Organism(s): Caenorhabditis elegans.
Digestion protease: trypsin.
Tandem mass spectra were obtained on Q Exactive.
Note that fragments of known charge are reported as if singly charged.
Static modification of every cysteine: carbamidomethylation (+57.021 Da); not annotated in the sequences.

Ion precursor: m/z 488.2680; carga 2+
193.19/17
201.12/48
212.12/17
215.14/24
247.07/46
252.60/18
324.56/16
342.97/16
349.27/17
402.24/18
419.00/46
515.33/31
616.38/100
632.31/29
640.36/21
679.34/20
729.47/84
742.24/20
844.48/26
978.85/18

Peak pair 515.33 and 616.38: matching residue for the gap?
Observed 101.05, residue mass 101.05, matched to threonine (T).

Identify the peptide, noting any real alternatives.
MDLTLLNR
Match confidence: 99%

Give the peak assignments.
* 215.14 = int LT
* 247.07 = b2
* 402.24 = y3
* 515.33 = y4
* 616.38 = y5
* 729.47 = y6
* 844.48 = y7

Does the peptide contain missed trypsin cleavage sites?
It has none.

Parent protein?
Pre-mRNA-splicing factor 8 homolog (prp-8, P34369), residues 980 to 987.

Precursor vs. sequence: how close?
Calculated m/z 488.2682 implies an error of -0.5 ppm.

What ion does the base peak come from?
At m/z 616.38: y5, corresponding to the last 5 residues (TLLNR), charge 1+.